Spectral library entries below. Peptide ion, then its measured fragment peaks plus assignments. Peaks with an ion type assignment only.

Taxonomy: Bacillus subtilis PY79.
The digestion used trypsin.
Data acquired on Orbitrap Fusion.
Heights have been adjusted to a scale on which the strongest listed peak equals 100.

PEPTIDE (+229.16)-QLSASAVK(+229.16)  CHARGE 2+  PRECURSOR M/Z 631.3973
m/z:230.171 intensity:100 id:whole tag
m/z:330.235 intensity:29 id:a1
m/z:358.230 intensity:70 id:b1
m/z:376.277 intensity:56 id:y1
m/z:443.319 intensity:9 id:a2
m/z:471.314 intensity:27 id:b2
m/z:475.345 intensity:24 id:y2
m/z:530.352 intensity:4 id:a3
m/z:540.335 intensity:4 id:b3-H2O
m/z:546.383 intensity:18 id:y3
m/z:558.346 intensity:29 id:b3
m/z:601.389 intensity:6 id:a4
m/z:611.373 intensity:5 id:b4-H2O
m/z:622.395 intensity:6 id:precursor-H2O²⁺
m/z:622.887 intensity:10 id:precursor-NH3²⁺
m/z:629.384 intensity:21 id:b4
m/z:633.415 intensity:26 id:y4
m/z:688.422 intensity:5 id:a5
m/z:698.406 intensity:5 id:b5-H2O
m/z:704.452 intensity:20 id:y5
m/z:716.416 intensity:35 id:b5
m/z:759.459 intensity:8 id:a6
m/z:769.443 intensity:11 id:b6-H2O
m/z:787.454 intensity:38 id:b6
m/z:791.485 intensity:43 id:y6
m/z:886.523 intensity:25 id:b7
m/z:904.567 intensity:38 id:y7
Assignment confidence: 0.99

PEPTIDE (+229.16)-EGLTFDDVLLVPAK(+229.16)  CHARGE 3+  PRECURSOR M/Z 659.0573
m/z:120.081 intensity:6 id:Imm-F
m/z:199.181 intensity:1 id:int. LL-CO
m/z:227.176 intensity:1 id:int. LL
m/z:230.171 intensity:12 id:whole tag
m/z:263.103 intensity:2 id:int. FD
m/z:359.214 intensity:2 id:b1
m/z:364.152 intensity:1 id:int. TFD
m/z:376.277 intensity:23 id:y1
m/z:378.131 intensity:5 id:int. FDD
m/z:416.235 intensity:2 id:b2
m/z:447.314 intensity:14 id:y2
m/z:479.179 intensity:2 id:int. TFDD
m/z:501.325 intensity:2 id:a3
m/z:526.358 intensity:1 id:y3-H2O
m/z:529.320 intensity:11 id:b3
m/z:544.367 intensity:82 id:y3
m/z:612.357 intensity:5 id:b4-H2O
m/z:630.368 intensity:18 id:b4
m/z:643.436 intensity:10 id:y4
m/z:756.521 intensity:3 id:y5
m/z:759.426 intensity:6 id:b5-H2O
m/z:777.436 intensity:4 id:b5
m/z:892.464 intensity:10 id:b6
m/z:989.480 intensity:2 id:b7-H2O
m/z:1007.491 intensity:100 id:b7
m/z:1078.564 intensity:4 id:a8
m/z:1106.560 intensity:41 id:b8
m/z:1191.648 intensity:2 id:a9
m/z:1219.644 intensity:17 id:b9
m/z:1332.729 intensity:2 id:b10
Assignment confidence: 0.99

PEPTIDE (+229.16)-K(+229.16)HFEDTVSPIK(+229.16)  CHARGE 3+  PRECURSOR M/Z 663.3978
m/z:110.072 intensity:5 id:Imm-H
m/z:120.081 intensity:4 id:Imm-F
m/z:230.171 intensity:32 id:whole tag
m/z:293.712 intensity:4 id:y3²⁺
m/z:294.218 intensity:4 id:b1²⁺
m/z:376.277 intensity:35 id:y1
m/z:437.288 intensity:4 id:y6²⁺
m/z:489.362 intensity:9 id:y2
m/z:559.436 intensity:8 id:a1
m/z:586.415 intensity:43 id:y3
m/z:658.378 intensity:4 id:b7²⁺
m/z:673.448 intensity:32 id:y4
m/z:696.496 intensity:16 id:a2
m/z:724.490 intensity:20 id:b2
m/z:772.516 intensity:6 id:y5
m/z:843.565 intensity:15 id:a3
m/z:871.557 intensity:13 id:b3
m/z:873.564 intensity:10 id:y6
m/z:972.603 intensity:10 id:a4
m/z:988.592 intensity:4 id:y7
m/z:1000.603 intensity:15 id:b4
m/z:1115.628 intensity:100 id:b5
m/z:1117.635 intensity:5 id:y8
m/z:1188.682 intensity:17 id:a6
m/z:1198.662 intensity:24 id:b6-H2O
m/z:1216.676 intensity:31 id:b6
m/z:1264.705 intensity:3 id:y9
m/z:1297.727 intensity:5 id:b7-H2O
m/z:1374.776 intensity:3 id:a8
m/z:1384.766 intensity:17 id:b8-H2O
m/z:1401.763 intensity:5 id:y10
m/z:1402.775 intensity:8 id:b8
Assignment confidence: 0.99

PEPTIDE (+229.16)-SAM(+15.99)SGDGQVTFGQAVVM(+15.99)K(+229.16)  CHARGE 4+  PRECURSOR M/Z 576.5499
m/z:120.081 intensity:16 id:Imm-F
m/z:230.171 intensity:83 id:whole tag
m/z:257.125 intensity:9 id:int. GQA
m/z:333.157 intensity:11 id:int. FGQ
m/z:376.277 intensity:100 id:y1
m/z:388.241 intensity:22 id:b2
m/z:459.315 intensity:29 id:y2-CH4SO
m/z:523.313 intensity:27 id:y2
m/z:535.278 intensity:28 id:b3
m/z:558.383 intensity:42 id:y3-CH4SO
m/z:604.298 intensity:10 id:b4-H2O
m/z:622.311 intensity:14 id:b4
m/z:622.382 intensity:39 id:y3
m/z:657.453 intensity:14 id:y4-CH4SO
m/z:679.331 intensity:8 id:b5
m/z:721.451 intensity:10 id:y4
m/z:730.361 intensity:12 id:b6-CH4SO
m/z:792.488 intensity:11 id:y5
m/z:794.359 intensity:17 id:b6
m/z:915.442 intensity:10 id:b8-CH4SO
m/z:979.440 intensity:21 id:b8
Assignment confidence: 0.99

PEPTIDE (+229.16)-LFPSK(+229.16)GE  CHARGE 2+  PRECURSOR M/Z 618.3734
m/z:120.081 intensity:4 id:Imm-F
m/z:230.171 intensity:60 id:whole tag
m/z:315.260 intensity:22 id:a1
m/z:343.255 intensity:37 id:b1
m/z:462.329 intensity:10 id:a2
m/z:490.324 intensity:27 id:b2
m/z:516.339 intensity:3 id:b5²⁺
m/z:542.352 intensity:2 id:int. PSK(+229.16)
m/z:562.342 intensity:7 id:y3
m/z:649.374 intensity:7 id:y4
m/z:674.410 intensity:3 id:b4
m/z:728.417 intensity:2 id:y5-H2O
m/z:746.427 intensity:67 id:y5
m/z:893.495 intensity:34 id:y6
m/z:1013.652 intensity:15 id:b5-H2O
m/z:1088.691 intensity:3 id:b6
m/z:1235.745 intensity:100 id:precursor
Assignment confidence: 0.99